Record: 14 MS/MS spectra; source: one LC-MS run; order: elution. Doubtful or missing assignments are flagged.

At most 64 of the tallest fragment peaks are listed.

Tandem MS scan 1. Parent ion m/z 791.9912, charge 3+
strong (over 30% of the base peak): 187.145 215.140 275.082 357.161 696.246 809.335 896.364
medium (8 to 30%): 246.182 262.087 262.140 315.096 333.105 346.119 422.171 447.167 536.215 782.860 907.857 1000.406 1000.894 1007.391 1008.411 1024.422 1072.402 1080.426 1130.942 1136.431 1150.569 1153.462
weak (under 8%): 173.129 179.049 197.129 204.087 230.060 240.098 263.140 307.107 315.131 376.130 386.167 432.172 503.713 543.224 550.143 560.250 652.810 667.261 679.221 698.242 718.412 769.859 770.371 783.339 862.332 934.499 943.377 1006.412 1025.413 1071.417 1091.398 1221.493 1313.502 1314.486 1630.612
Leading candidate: ITC[Carbamidomethyl]NAGKNDSC[Carbamidomethyl]EQSIC[Carbamidomethyl]NC[Carbamidomethyl]DK [0.99]
Cleavages seen: 14 of 19; Cleavage: one end was not made by the enzyme
Matched peaks:
mz,ion
696.246,y5
896.364,y7
187.145,a2
215.140,b2
275.082,int(C[Carbamidomethyl]N)
809.335,y6
357.161,b3-H2O
1024.422,y8
536.215,y4
1153.462,y9
422.171,y3
1080.426,y18²⁺
1007.391,y8-NH3
262.087,int(TC[Carbamidomethyl])
1000.406,y17²⁺
907.857,y15²⁺
346.119,int(C[Carbamidomethyl]NA)
262.140,y2
1136.431,y9-NH3
1130.942,y19²⁺
447.167,int(TC[Carbamidomethyl]NA)
679.221,y5-NH3
1313.502,y10
560.250,b5
1006.412,y8-H2O
943.377,y16²⁺
503.713,y8-H2O²⁺
543.224,b5-NH3
550.143,int(C[Carbamidomethyl]NC[Carbamidomethyl]D)
1071.417,y18-H2O²⁺
1221.493,b11
376.130,int(TC[Carbamidomethyl]N)
667.261,b12-NH3²⁺
197.129,b2-H2O

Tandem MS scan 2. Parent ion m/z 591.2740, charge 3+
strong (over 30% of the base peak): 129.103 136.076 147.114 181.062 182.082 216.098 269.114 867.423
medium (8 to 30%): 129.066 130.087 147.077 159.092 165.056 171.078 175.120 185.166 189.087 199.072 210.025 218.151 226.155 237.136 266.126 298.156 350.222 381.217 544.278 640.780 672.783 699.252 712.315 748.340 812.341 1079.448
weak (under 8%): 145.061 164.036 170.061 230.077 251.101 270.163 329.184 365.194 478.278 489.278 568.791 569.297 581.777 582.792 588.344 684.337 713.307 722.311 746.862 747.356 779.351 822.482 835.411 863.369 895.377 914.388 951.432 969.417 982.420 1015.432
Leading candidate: SQIVHQSEDGM[Oxidation]YYAK [0.99]
Cleavages seen: 10 of 14; Cleavage: one end was not made by the enzyme
Matched peaks:
mz,ion
216.098,b2
129.103,y1-H2O
136.076,immonium Y
147.114,y1
672.783,y11²⁺
218.151,y2
130.087,y1-NH3
544.278,y4
199.072,b2-NH3
748.340,y6
640.780,y11-CH4SO²⁺
350.222,int(IVH)
1079.448,y9
381.217,y3
863.369,y7
478.278,int(QIVH)
684.337,y6-CH4SO
722.311,y12²⁺
713.307,y12-H2O²⁺
329.184,b3
365.194,int(VHQ)

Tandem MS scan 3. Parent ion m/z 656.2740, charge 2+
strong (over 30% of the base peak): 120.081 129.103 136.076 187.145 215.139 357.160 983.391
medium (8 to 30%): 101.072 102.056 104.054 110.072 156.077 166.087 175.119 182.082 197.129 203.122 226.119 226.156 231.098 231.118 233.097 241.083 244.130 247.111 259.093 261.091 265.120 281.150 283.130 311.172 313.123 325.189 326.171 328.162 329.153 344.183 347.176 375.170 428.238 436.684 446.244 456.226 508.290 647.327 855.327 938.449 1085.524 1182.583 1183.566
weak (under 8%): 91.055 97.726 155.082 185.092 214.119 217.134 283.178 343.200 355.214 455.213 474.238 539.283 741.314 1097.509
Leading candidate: MEQAHEEQYF [0.50]; alternatively none of these [0.50]
Matched peaks:
mz,ion
136.076,immonium Y
120.081,immonium F
983.391,b8
104.054,immonium M
166.087,y1
101.072,immonium Q
261.091,b2
233.097,a2
102.056,immonium E
329.153,y2
855.327,b7
110.072,immonium H

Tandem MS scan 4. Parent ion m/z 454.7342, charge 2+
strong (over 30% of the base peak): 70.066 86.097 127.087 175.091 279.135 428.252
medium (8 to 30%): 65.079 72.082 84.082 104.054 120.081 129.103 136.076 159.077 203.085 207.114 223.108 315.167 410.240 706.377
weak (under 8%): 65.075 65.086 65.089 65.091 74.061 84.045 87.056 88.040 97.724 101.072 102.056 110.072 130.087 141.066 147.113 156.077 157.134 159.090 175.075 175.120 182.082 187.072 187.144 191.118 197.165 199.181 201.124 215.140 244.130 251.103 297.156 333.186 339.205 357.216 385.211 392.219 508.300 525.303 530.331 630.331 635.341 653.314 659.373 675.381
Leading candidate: AMADKLPY [0.55]; alternatively none of these [0.45]
Matched peaks:
mz,ion
175.091,a2
86.097,immonium L/I
428.252,int(ADKL)
279.135,y2
70.066,immonium P
136.076,immonium Y
203.085,b2
315.167,int(ADK)
104.054,immonium M
84.082,immonium K-NH3
706.377,y6
392.219,y3
357.216,int(DKL)
630.331,b6
88.040,immonium D
635.341,y5
182.082,y1

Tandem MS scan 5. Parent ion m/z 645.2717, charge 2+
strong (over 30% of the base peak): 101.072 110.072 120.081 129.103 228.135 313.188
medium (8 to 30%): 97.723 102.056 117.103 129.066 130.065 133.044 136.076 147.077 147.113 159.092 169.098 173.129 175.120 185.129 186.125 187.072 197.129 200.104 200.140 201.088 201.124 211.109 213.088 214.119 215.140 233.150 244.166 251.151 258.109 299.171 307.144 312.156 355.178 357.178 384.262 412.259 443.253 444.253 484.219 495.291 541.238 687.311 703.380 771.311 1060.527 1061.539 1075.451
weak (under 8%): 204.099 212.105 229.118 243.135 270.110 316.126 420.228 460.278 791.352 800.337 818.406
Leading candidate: ESAEGEPAWEGAG [0.75]; alternatively none of these [0.25]
Matched peaks:
mz,ion
159.092,immonium W
129.066,y2-H2O
102.056,a1
147.077,y2
687.311,y7
771.311,b8
204.099,y3
270.110,b3-H2O

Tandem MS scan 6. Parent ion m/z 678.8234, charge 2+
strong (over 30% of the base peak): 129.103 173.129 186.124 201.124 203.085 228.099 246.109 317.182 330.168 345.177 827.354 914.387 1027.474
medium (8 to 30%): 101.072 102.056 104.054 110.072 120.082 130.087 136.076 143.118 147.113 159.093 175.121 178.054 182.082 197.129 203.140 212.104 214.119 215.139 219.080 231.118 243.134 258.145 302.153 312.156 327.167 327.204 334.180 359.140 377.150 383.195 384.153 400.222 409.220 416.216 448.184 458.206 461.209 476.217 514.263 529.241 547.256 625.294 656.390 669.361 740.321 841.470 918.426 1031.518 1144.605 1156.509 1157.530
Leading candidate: SLELSSDTDFSR [0.99]
Cleavages seen: 8 of 11; Cleavage: one end was not made by the enzyme
Matched peaks:
mz,ion
173.129,a2
201.124,b2
914.387,y8
330.168,b3
1027.474,y9
827.354,y7
1156.509,y10
625.294,y5
120.082,immonium F
175.121,y1
409.220,y3
102.056,immonium E
740.321,y6
312.156,b3-H2O

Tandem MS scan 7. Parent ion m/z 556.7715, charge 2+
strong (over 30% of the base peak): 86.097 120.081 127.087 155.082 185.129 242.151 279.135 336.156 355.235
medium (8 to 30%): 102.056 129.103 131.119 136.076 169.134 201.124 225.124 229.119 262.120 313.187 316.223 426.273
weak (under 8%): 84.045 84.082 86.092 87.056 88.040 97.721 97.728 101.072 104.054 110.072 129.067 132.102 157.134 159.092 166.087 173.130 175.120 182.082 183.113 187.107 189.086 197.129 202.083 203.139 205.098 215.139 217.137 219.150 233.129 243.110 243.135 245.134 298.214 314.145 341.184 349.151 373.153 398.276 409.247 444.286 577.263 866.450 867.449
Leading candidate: VEFNSSIGPY [0.98]
Cleavages seen: 5 of 9; Cleavage: one end was not made by the enzyme
Matched peaks:
mz,ion
86.097,immonium L/I
279.135,y2
336.156,y3
120.081,immonium F
201.124,a2
229.119,b2
136.076,immonium Y
102.056,immonium E
84.045,immonium E-H2O
182.082,y1
87.056,immonium N
349.151,int(FNS)
577.263,b5

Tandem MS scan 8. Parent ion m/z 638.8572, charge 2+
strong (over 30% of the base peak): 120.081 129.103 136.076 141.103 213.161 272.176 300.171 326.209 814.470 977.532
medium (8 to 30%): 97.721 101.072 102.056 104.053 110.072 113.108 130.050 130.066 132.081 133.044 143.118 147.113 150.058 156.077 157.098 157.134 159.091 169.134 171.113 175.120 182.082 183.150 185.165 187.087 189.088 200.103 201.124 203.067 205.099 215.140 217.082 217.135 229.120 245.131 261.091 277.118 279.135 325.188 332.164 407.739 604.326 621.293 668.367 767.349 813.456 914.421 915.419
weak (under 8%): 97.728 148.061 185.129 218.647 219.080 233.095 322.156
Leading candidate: IWYPINTLEK [0.55]; alternatively none of these [0.45]
Matched peaks:
mz,ion
300.171,b2
814.470,y7
136.076,immonium Y
272.176,a2
977.532,y8
129.103,y1-H2O
159.091,immonium W
147.113,y1
102.056,immonium E
604.326,y5
407.739,y7²⁺
325.188,int(PIN)
668.367,int(PINTLE)

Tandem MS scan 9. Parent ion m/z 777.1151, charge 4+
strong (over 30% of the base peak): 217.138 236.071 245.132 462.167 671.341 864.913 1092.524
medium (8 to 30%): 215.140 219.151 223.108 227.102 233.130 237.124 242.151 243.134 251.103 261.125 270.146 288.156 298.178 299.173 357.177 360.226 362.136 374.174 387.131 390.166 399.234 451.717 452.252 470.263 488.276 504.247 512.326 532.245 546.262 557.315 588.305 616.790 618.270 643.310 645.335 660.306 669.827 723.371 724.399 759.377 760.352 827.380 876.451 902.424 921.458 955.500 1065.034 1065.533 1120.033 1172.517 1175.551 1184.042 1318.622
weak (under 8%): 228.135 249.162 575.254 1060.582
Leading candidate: MLESYLEANNDVRDDYPFAHTFDAAAK selected as M+2 [0.90]
Cleavages seen: 8 of 26
Matched peaks:
mz,ion
217.138,a2
245.132,b2
360.226,y4
723.371,y7
588.305,y11²⁺
669.827,y12²⁺
1184.042,y21²⁺
827.380,y22³⁺
374.174,b3

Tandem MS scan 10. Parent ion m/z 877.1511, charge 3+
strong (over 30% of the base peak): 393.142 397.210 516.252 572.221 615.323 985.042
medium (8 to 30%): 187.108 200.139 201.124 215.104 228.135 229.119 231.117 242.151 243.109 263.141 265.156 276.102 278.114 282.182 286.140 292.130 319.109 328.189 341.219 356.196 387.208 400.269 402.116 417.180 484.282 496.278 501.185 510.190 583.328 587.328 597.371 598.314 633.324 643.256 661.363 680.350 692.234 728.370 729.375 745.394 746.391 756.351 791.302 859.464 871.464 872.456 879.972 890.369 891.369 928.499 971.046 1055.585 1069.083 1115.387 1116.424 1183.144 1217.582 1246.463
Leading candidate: LLGPC[Carbamidomethyl]NKPDSRPPVVGAPIPAIDVF [0.60]; alternatively none of these [0.40]
Matched peaks:
mz,ion
985.042,b19²⁺
879.972,b17²⁺
1183.144,b23²⁺
1069.083,b21²⁺
265.156,y2
661.363,y6
871.464,p-NH3³⁺
928.499,b18²⁺

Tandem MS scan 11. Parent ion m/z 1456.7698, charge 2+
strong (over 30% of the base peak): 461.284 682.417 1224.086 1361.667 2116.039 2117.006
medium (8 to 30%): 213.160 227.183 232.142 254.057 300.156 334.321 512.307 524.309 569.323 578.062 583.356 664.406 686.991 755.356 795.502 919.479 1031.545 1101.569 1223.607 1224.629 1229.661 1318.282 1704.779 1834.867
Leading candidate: IVLEGLGIPSLNIDDGTGDIENVDKTGR selected as M+2 [0.80]; alternatively IVLEGLGIPSLN[Deamidated]IDDGTGDIENVDKTGR selected as M+1 [0.05]
Either deamidation, or the instrument picked a heavier isotope.
Matched peaks, taking the likeliest candidate:
mz,ion
682.417,b7
2116.039,y20
1361.667,y13
461.284,y4
795.502,b8
664.406,b7-H2O
512.307,b5
300.156,int(LEG)
1031.545,y9
213.160,b2
232.142,y2
1704.779,y16

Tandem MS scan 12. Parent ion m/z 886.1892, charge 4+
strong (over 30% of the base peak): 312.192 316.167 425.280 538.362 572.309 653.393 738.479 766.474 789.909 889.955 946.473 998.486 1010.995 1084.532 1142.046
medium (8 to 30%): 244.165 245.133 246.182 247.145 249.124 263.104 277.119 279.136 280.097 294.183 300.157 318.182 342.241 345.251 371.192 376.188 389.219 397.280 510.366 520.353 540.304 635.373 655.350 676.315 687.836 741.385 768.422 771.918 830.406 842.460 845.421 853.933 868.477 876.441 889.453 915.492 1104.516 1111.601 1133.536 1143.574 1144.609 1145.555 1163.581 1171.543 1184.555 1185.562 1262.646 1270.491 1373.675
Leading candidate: DDPGTGKVDIFLDFENAQPTETEREVYEVVK selected as M+1 [0.90]
Cleavages seen: 12 of 30
Matched peaks:
mz,ion
789.909,y13²⁺
946.473,y16²⁺
1142.046,y19²⁺
998.486,b10
1010.995,y17²⁺
889.955,y15²⁺+i
1084.532,y18²⁺
853.933,y14²⁺
889.453,y15²⁺
1145.555,b11
1373.675,b13
376.188,int(DIF)
1133.536,y19-NH3²⁺
246.182,y2
845.421,y14-NH3²⁺
345.251,y3
741.385,y12²⁺

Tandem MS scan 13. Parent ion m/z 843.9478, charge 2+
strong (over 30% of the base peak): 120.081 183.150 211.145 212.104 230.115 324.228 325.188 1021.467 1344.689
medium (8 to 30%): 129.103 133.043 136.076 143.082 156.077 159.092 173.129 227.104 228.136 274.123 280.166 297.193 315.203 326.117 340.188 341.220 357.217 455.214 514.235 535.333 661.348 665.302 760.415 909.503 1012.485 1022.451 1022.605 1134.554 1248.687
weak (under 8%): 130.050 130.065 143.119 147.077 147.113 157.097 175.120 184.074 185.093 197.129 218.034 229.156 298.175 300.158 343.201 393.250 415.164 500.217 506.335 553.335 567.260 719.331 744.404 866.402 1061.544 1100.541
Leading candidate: AASLPLLPELDTYFH [0.99]
Cleavages seen: 7 of 14; Cleavage: one end was not made by the enzyme
Matched peaks:
mz,ion
1021.467,y8
211.145,int(LP)
1344.689,y11
120.081,immonium F
230.115,b3
212.104,b3-H2O
324.228,int(LPL)
183.150,int(LP-CO)
325.188,b4-H2O
340.188,int(LPE)
227.104,int(PE)
1134.554,y9
136.076,immonium Y
455.214,int(PELD)
143.082,b2
315.203,a4
156.077,y1
280.166,int(SLP-H2O)
343.201,b4
553.335,b6
567.260,y4
298.175,int(SLP)
719.331,int(PELDTY)

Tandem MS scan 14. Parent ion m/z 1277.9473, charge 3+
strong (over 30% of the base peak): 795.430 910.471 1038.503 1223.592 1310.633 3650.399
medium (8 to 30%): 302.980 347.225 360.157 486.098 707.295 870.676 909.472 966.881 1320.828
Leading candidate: ENMPAAQAEYNSIMDIAVQIESLSGQENPYTSLSK selected as M+3 [0.45]; alternatively EN[Deamidated]MPAAQAEYNSIMDIAVQIESLSGQENPYTSLSK selected as M+2 [0.05]; alternatively ENMPAAQAEYN[Deamidated]SIMDIAVQIESLSGQENPYTSLSK selected as M+2 [0.05]; alternatively none of these [0.45]
Either deamidation, or the instrument picked a heavier isotope.
Matched peaks, taking the likeliest candidate:
mz,ion
1310.633,y12
795.430,y7
1223.592,y11
1038.503,y9
910.471,y8+i
909.472,y8
347.225,y3

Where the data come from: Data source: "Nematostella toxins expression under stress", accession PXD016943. The sample analysed here came from Nematostella vectensis. The study asks how abiotic stress affects venom (toxin) production in the sea anemone Nematostella vectensis from populations along a latitudinal cline. For proteomics, female polyps from a Massachusetts and a North Carolina population were exposed to a combined stress (heat, salinity, UV) or kept at control conditions, and their proteomes were compared by label-free quantification, with control and stress samples run in pairs and technical triplicates. Three female polyps per tube frozen in liquid nitrogen, lysed in 8 M urea/400 mM ammonium bicarbonate, centrifuged, BCA assay; 10 µg protein analysed by LC-MS/MS on Q Exactive Plus, label-free quantification, technical triplicates. Sample details: material: whole polyps (3 females pooled); strain: North Carolina population; treatment: control (20 °C, normal conditions). Digested with trypsin. Note that fragmentation was by HCD.